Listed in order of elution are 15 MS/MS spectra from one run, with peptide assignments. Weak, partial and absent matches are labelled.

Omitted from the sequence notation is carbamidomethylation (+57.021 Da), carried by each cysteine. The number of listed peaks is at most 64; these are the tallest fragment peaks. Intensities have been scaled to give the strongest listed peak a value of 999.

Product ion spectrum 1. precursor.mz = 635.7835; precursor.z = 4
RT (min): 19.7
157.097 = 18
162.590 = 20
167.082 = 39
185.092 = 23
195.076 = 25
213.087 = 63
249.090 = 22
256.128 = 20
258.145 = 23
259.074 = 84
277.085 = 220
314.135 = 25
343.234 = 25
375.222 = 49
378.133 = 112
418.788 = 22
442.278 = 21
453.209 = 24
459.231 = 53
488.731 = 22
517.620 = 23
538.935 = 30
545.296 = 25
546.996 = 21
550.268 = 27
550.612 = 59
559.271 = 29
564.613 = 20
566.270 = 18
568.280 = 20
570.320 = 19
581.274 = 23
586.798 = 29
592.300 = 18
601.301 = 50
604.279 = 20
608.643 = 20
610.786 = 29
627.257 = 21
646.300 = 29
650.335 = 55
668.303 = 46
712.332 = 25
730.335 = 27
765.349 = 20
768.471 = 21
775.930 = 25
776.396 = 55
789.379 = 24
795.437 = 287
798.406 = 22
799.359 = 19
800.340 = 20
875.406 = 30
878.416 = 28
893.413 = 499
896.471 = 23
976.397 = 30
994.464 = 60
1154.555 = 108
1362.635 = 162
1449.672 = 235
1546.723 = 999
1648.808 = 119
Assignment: GSSARPSSPS[Phospho]PSAASEQEKEDVEK 0.45; or GSSARPSS[Phospho]PSPSAASEQEKEDVEK 0.30; or GSSARPS[Phospho]SPSPSAASEQEKEDVEK 0.05; or GSSARPSSPSPS[Phospho]AASEQEKEDVEK 0.05
Ion assignments (best match):
m/z 256.128: internal-PSA
m/z 258.145: y(2)-H2O
m/z 375.222: y(3)
m/z 459.231: b(5)
m/z 610.786: y(10) 2+
m/z 646.300: y(11) 2+
m/z 712.332: b(8)-H2O
m/z 765.349: y(14)-NH3 2+
m/z 799.359: y(22) 3+
m/z 976.397: b(10)-H2O
m/z 1362.635: y(12)
m/z 1449.672: y(13)
m/z 1546.723: y(14)

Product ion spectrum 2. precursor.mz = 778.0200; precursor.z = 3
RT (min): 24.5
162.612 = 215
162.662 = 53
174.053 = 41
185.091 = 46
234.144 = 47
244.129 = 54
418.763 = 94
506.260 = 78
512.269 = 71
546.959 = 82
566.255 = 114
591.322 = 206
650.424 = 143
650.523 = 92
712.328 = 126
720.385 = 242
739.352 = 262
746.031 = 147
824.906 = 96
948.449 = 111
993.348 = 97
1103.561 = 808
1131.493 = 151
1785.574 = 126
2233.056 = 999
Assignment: KDS[Phospho]FENKQGDPGTQTLGSGASK 0.60; or something unlisted 0.40
Ion assignments:
m/z 234.144: y(2)
m/z 244.129: b(2)
m/z 506.260: y(6)
m/z 566.255: b(10)-H3PO4 2+
m/z 720.385: y(8)
m/z 1103.561: y(12)
m/z 1131.493: b(10)-H3PO4

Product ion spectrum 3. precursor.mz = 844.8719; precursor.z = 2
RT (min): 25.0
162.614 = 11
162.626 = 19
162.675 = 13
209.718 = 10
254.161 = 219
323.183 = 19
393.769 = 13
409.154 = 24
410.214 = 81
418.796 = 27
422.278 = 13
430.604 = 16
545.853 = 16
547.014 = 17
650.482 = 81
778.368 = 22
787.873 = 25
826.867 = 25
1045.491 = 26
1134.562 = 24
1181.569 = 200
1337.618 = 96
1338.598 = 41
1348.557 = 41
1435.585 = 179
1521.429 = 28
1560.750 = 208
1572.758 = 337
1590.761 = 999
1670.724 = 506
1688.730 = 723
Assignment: RPSS[Phospho]PSSNSSLGGYGR 0.50; or something unlisted 0.50
Ion assignments:
m/z 254.161: b(2)
m/z 323.183: b(3)-H2O
m/z 410.214: b(4)-H3PO4
m/z 1181.569: y(12)
m/z 1337.618: y(14)-H3PO4
m/z 1348.557: y(13)
m/z 1435.585: y(14)
m/z 1688.730: p

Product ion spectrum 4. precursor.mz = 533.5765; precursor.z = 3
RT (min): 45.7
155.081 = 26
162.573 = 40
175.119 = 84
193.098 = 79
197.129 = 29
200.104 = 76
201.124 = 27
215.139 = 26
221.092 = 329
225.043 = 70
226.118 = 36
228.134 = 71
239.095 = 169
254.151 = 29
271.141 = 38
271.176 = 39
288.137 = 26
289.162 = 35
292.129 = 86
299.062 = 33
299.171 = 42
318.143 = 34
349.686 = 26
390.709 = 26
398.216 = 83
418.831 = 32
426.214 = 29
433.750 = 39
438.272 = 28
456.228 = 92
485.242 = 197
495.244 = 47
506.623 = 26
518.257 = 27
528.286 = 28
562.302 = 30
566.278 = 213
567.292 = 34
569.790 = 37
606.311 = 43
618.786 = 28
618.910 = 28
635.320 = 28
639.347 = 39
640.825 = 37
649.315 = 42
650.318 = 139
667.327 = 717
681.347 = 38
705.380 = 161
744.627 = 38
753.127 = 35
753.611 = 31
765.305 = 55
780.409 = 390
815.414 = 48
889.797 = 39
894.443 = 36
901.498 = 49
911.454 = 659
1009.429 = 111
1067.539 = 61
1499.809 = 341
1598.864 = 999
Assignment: YGAAAGVMITAS[Phospho]HNR 0.98
Modifications: phosphorylation on S12
Calculated mass: 1597.7072 Da
Matched intensity: 51%
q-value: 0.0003
From protein: Glucose 1,6-bisphosphate synthase (pgm2l1, A0A6P6QZQ9)
Ion assignments:
m/z 175.119: y(1)
m/z 193.098: a(2)
m/z 197.129: internal-IT-H2O
m/z 200.104: internal-GAA
m/z 215.139: internal-IT
m/z 221.092: b(2)
m/z 228.134: internal-AGV
m/z 271.141: internal-GAAA
m/z 288.137: internal-GVM
m/z 289.162: y(2)
m/z 292.129: b(3)
m/z 299.171: internal-AAGV
m/z 390.709: y(7)-H3PO4 2+
m/z 456.228: y(8)-H3PO4 2+
m/z 495.244: y(4)-H3PO4
m/z 566.278: y(5)-H3PO4
m/z 569.790: y(11)-H3PO4 2+
m/z 618.786: y(11) 2+
m/z 640.825: y(13)-H3PO4 2+
m/z 667.327: y(6)-H3PO4
m/z 765.305: y(6)
m/z 780.409: y(7)-H3PO4
m/z 911.454: y(8)-H3PO4
m/z 1009.429: y(8)
m/z 1067.539: y(10)-H3PO4

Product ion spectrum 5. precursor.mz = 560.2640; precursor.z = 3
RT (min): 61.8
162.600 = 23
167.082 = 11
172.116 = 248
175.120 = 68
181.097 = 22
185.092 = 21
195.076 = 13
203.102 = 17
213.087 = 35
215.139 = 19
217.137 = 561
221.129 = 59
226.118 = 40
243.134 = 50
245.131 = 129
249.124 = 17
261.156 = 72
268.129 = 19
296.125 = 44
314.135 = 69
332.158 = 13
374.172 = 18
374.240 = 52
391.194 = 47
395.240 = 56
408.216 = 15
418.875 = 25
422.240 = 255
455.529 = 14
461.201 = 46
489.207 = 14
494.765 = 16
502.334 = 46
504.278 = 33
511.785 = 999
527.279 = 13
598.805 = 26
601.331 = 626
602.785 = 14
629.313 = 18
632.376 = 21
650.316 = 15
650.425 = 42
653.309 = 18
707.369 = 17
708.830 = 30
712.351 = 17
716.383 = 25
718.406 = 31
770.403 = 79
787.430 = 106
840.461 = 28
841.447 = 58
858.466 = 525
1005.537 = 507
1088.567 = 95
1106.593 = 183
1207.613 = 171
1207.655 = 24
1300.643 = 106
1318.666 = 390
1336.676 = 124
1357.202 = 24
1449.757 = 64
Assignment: MLETTFAS[Phospho]SEKLNK 0.90; or MLETTFASS[Phospho]EKLNK 0.05
Modifications: phosphorylation on S8
Calculated mass: 1677.7685 Da
Matched intensity: 40%
Ion assignments (best match):
m/z 185.092: internal-TT-H2O
m/z 203.102: internal-TT
m/z 215.139: internal-LE-CO
m/z 217.137: a(2)
m/z 221.129: internal-TF-CO
m/z 243.134: internal-LE
m/z 245.131: b(2)
m/z 249.124: internal-TF
m/z 261.156: y(2)
m/z 374.172: b(3)
m/z 374.240: y(3)
m/z 502.334: y(4)
m/z 602.785: y(10) 2+
m/z 653.309: y(11) 2+
m/z 708.830: y(12)-H2O 2+
m/z 718.406: y(6)
m/z 787.430: y(7)-H3PO4
m/z 858.466: y(8)-H3PO4
m/z 1005.537: y(9)-H3PO4
m/z 1106.593: y(10)-H3PO4
m/z 1336.676: y(12)-H3PO4
m/z 1449.757: y(13)-H3PO4

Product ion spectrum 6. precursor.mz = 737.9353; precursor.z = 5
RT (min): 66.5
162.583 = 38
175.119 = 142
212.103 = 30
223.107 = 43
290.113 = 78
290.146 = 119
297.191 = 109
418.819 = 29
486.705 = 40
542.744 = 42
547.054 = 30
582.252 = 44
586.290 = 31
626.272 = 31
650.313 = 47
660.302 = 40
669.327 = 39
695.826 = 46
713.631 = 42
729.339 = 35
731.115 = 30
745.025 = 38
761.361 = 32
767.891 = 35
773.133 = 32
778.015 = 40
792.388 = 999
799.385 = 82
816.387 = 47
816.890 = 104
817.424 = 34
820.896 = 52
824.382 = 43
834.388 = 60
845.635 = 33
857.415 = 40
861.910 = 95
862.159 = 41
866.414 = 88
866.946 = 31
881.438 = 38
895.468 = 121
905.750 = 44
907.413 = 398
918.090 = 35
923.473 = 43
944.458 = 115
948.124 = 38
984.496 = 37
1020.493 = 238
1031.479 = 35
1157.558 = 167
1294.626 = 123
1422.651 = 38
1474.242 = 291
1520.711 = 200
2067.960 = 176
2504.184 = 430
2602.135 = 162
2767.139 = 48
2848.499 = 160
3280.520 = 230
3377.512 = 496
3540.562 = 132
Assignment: GSYSSQHSHLGSEFRPLQS[Phospho]PEHHIDPIYEDR 0.75; or GSYSSQHSHLGS[Phospho]EFRPLQSPEHHIDPIYEDR 0.10
Ion assignments (best match):
m/z 175.119: y(1)
m/z 290.113: b(3)-H2O
m/z 290.146: y(2)
m/z 542.744: b(10) 2+
m/z 582.252: y(4)
m/z 792.388: y(6)
m/z 905.750: y(22) 3+
m/z 907.413: y(7)
m/z 1020.493: y(8)
m/z 1157.558: y(9)
m/z 1294.626: y(10)
m/z 1520.711: y(12)
m/z 2067.960: b(19)-H3PO4
m/z 2504.184: y(21)-H3PO4
m/z 3280.520: y(28)-H3PO4

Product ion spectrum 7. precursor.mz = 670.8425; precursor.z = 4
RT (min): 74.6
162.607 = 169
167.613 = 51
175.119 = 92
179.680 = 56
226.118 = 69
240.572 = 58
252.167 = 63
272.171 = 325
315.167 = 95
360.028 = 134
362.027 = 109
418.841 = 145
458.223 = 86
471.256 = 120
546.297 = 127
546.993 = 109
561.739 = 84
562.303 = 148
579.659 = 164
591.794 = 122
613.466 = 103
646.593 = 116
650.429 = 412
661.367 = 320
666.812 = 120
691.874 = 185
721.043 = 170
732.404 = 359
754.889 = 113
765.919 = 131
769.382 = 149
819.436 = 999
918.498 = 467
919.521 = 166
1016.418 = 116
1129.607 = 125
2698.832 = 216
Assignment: KADGVKPQTNNTKNS[Phospho]VVSAVVNAMK 0.50; or KADGVKPQTNNT[Phospho]KNSVVSAVVNAMK 0.20; or KADGVKPQT[Phospho]NNTKNSVVSAVVNAMK 0.15
Ion assignments (best match):
m/z 226.118: internal-PQ
m/z 315.167: b(3)
m/z 471.256: b(5)
m/z 562.303: y(5)
m/z 661.367: y(6)
m/z 691.874: b(13) 2+
m/z 732.404: y(7)
m/z 819.436: y(8)
m/z 918.498: y(9)

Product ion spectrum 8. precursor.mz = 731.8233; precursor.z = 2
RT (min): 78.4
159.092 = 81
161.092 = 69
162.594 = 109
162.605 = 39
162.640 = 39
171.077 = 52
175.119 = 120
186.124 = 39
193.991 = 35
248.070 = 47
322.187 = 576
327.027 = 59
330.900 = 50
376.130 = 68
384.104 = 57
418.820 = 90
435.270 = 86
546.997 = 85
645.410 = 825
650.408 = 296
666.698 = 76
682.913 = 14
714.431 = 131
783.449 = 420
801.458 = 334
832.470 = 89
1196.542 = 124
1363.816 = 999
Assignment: STSCQSS[Phospho]PLIFR 0.95
Modifications: phosphorylation on S7
Calculated mass: 1461.6323 Da
Matched intensity: 46%
Ion assignments:
m/z 161.092: a(2)
m/z 171.077: b(2)-H2O
m/z 175.119: y(1)
m/z 248.070: internal-SC
m/z 322.187: y(2)
m/z 376.130: internal-SCQ
m/z 435.270: y(3)
m/z 645.410: y(5)
m/z 714.431: y(6)-H3PO4
m/z 801.458: y(7)-H3PO4

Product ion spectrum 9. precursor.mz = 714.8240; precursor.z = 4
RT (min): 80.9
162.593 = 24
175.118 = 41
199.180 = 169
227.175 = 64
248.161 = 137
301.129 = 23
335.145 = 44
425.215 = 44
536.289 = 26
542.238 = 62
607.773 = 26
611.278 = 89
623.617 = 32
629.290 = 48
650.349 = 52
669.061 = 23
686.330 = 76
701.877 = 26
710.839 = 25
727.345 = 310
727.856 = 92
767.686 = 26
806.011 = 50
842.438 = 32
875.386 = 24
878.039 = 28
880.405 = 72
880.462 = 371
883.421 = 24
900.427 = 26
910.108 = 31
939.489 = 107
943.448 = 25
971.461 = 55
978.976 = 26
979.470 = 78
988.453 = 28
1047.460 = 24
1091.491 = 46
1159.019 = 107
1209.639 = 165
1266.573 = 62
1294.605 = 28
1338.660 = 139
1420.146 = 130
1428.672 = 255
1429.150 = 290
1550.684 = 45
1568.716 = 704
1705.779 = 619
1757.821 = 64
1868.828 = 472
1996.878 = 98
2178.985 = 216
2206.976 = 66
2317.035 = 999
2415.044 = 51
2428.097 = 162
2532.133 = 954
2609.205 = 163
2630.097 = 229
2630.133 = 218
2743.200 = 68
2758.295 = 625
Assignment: LLSQHS[Phospho]IEYHDDELSELRGESYR 0.95; or LLS[Phospho]QHSIEYHDDELSELRGESYR 0.05
Modifications: phosphorylation on S6
Calculated mass: 2855.2763 Da
Matched intensity: 61%
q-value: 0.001
From protein: Ankyrin-3-like isoform X1 (LOC113111932, A0A6P6QI86)
Ion assignments (best match):
m/z 175.118: y(1)
m/z 199.180: a(2)
m/z 227.175: b(2)
m/z 301.129: internal-YH
m/z 425.215: y(3)
m/z 611.278: y(5)
m/z 623.617: y(15) 3+
m/z 727.345: y(12) 2+
m/z 880.462: y(7)
m/z 988.453: b(8)
m/z 1047.460: y(17)-NH3 2+
m/z 1159.019: y(19)-H3PO4 2+
m/z 1209.639: y(10)
m/z 1266.573: y(21)-H3PO4 2+
m/z 1338.660: y(11)
m/z 1550.684: y(13)-H2O
m/z 1568.716: y(13)
m/z 1705.779: y(14)
m/z 1868.828: y(15)
m/z 2317.035: y(19)-H3PO4
m/z 2415.044: y(19)
m/z 2532.133: y(21)-H3PO4
m/z 2630.133: y(21)
m/z 2743.200: y(22)

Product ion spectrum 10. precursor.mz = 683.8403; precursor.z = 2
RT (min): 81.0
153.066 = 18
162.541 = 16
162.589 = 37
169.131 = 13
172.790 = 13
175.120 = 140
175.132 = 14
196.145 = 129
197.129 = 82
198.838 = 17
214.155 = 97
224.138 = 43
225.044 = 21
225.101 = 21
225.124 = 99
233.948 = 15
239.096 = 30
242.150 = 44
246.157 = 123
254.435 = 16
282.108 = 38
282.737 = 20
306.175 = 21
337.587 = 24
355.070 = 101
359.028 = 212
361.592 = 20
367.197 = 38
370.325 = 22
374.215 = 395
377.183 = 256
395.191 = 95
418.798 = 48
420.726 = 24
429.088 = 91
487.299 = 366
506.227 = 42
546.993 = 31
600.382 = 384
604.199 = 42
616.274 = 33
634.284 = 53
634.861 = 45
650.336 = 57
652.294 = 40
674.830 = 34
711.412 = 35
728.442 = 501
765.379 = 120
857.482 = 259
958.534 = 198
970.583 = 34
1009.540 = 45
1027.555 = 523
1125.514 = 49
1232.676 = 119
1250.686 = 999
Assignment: QLS[Phospho]TEQLIQAR 0.99
Modifications: phosphorylation on S3
Calculated mass: 1365.6653 Da
Matched intensity: 51%
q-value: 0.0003
Ion assignments:
m/z 175.120: y(1)
m/z 214.155: a(2)
m/z 224.138: b(2)-H2O
m/z 225.124: b(2)-NH3
m/z 242.150: b(2)
m/z 246.157: y(2)
m/z 374.215: y(3)
m/z 487.299: y(4)
m/z 600.382: y(5)
m/z 674.830: p-H2O 2+
m/z 711.412: y(6)-NH3
m/z 728.442: y(6)
m/z 857.482: y(7)
m/z 958.534: y(8)
m/z 1027.555: y(9)-H3PO4

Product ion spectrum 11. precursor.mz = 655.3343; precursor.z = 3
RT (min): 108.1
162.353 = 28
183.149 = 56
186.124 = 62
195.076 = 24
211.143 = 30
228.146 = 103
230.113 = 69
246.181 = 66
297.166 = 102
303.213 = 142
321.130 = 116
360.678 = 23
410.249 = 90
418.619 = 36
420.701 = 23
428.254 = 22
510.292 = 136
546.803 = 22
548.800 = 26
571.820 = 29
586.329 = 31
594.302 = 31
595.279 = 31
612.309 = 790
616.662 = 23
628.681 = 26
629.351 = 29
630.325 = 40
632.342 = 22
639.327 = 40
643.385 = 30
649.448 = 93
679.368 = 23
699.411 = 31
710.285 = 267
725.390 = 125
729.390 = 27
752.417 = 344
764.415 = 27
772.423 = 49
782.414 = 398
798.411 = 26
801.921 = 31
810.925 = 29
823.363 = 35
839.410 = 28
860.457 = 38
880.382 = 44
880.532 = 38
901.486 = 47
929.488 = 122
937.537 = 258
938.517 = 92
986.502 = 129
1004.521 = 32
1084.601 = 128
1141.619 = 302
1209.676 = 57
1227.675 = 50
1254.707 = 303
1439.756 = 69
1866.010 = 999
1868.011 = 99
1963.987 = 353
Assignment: RAS[Phospho]LSDIGFGKLETYVK 0.75; or RASLS[Phospho]DIGFGKLETYVK 0.25
Ion assignments (best match):
m/z 186.124: internal-GK
m/z 228.146: b(2)
m/z 246.181: y(2)
m/z 297.166: b(3)-H3PO4
m/z 410.249: b(4)-H3PO4
m/z 510.292: y(4)
m/z 612.309: b(6)-H3PO4
m/z 639.327: y(5)
m/z 710.285: b(6)
m/z 725.390: b(7)-H3PO4
m/z 729.390: b(14)-H3PO4 2+
m/z 752.417: y(6)
m/z 782.414: b(8)-H3PO4
m/z 810.925: b(15)-H3PO4 2+
m/z 823.363: b(7)
m/z 860.457: b(16)-H3PO4 2+
m/z 880.382: b(8)
m/z 929.488: b(9)-H3PO4
m/z 937.537: y(8)
m/z 986.502: b(10)-H3PO4
m/z 1084.601: y(9)
m/z 1141.619: y(10)
m/z 1227.675: b(12)-H3PO4
m/z 1254.707: y(11)
m/z 1439.756: y(13)-NH3
m/z 1963.987: p

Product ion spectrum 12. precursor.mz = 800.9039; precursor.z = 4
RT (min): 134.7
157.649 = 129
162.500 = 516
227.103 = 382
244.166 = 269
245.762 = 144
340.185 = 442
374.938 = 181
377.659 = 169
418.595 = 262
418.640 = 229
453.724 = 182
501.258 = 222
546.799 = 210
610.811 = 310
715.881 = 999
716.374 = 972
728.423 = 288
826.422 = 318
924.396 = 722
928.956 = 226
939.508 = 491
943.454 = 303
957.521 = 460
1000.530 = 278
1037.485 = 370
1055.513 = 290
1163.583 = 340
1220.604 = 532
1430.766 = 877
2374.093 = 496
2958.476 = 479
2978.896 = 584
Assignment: RQFS[Phospho]IETLPELFTQPLGYGQSPHLHPK 0.90
Modifications: phosphorylation on S4
Calculated mass: 3199.5856 Da
Matched intensity: 54%
From protein: Protein shisa-9-like isoform X1 (LOC113046825, A0A6P6JUT6)
Ion assignments:
m/z 227.103: internal-PE
m/z 244.166: y(2)
m/z 340.185: internal-LPE
m/z 501.258: b(4)-H3PO4
m/z 610.811: y(11) 2+
m/z 715.881: y(13) 2+
m/z 728.423: y(6)
m/z 924.396: b(7)-H2O
m/z 957.521: b(8)-H3PO4
m/z 1000.530: y(9)
m/z 1037.485: b(8)-H2O
m/z 1055.513: b(8)
m/z 1163.583: y(10)
m/z 1220.604: y(11)
m/z 1430.766: y(13)

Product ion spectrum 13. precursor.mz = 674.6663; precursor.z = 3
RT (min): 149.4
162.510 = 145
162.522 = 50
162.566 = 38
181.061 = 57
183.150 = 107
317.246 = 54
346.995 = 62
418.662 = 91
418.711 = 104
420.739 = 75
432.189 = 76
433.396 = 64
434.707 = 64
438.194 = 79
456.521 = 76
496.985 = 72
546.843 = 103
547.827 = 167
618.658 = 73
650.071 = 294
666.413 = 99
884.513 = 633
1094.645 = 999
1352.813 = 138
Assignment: S[Phospho]QSFSDPVPIFAQLHLR 0.60; or SQS[Phospho]FSDPVPIFAQLHLR 0.20; or SQSFS[Phospho]DPVPIFAQLHLR 0.10
From protein: non-specific serine/threonine protein kinase (LOC113085052, A0A6P6NPK2)
Ion assignments (best match):
m/z 432.189: b(4)-H3PO4
m/z 547.827: y(9) 2+
m/z 666.413: y(5)
m/z 884.513: y(7)
m/z 1094.645: y(9)

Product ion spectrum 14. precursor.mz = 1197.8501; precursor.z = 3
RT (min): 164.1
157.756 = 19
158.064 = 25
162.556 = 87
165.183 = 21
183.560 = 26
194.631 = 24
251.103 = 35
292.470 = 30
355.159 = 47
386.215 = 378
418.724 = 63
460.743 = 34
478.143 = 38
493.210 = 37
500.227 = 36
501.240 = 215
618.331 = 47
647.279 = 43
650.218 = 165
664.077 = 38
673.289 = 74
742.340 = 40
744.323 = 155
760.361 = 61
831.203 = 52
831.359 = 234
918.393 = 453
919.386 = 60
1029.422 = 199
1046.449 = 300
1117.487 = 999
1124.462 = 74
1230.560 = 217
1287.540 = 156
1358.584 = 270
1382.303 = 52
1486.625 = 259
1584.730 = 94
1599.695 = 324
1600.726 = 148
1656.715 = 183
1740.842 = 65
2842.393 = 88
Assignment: DYFGDFIEHYAQLGPSS[Phospho]PEQIAQSSAGDDGGPR 0.80; or DYFGDFIEHYAQLGPS[Phospho]SPEQIAQSSAGDDGGPR 0.15
From protein: Transcriptional regulator protein Pur-beta (purbb, A0A6P6Q9N2)
Ion assignments (best match):
m/z 251.103: a(2)
m/z 355.159: internal-PEQ
m/z 386.215: y(4)
m/z 500.227: internal-HYAQ
m/z 501.240: y(5)
m/z 673.289: y(7)
m/z 744.323: y(8)
m/z 831.359: y(9)
m/z 918.393: y(10)
m/z 1029.422: y(11)-NH3
m/z 1046.449: y(11)
m/z 1117.487: y(12)
m/z 1124.462: b(9)
m/z 1230.560: y(13)
m/z 1287.540: b(10)
m/z 1358.584: b(11)
m/z 1486.625: b(12)
m/z 1584.730: y(16)
m/z 1599.695: b(13)
m/z 1656.715: b(14)

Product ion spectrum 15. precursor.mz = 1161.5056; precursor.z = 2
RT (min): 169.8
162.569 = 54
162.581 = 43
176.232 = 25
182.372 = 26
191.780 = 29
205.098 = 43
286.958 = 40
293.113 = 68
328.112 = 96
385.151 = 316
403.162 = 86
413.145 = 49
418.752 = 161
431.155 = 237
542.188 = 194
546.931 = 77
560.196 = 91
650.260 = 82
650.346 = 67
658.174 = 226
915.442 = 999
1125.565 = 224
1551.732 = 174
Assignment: [Gln->pyro-Glu]-QS[Phospho]SYEIPDDVPLPPGWEMAK 0.45; or [Gln->pyro-Glu]-QSS[Phospho]YEIPDDVPLPPGWEMAK 0.45
Ion assignments (best match):
m/z 293.113: internal-YE
m/z 328.112: internal-PDD
m/z 431.155: b(4)-H3PO4
m/z 560.196: b(5)-H3PO4
m/z 658.174: b(5)
m/z 915.442: y(8)
m/z 1125.565: y(10)
m/z 1551.732: y(14)

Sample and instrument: The sample analysed here came from Carassius carassius. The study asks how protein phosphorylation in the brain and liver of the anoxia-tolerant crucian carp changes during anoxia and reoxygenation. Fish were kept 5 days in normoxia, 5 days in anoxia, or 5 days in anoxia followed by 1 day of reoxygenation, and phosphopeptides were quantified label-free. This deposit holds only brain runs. Sample details: material: brain; extract: phosphopeptides (TiO2 enrichment). Digestion of the proteins employed trypsin. Data were collected on Q Exactive.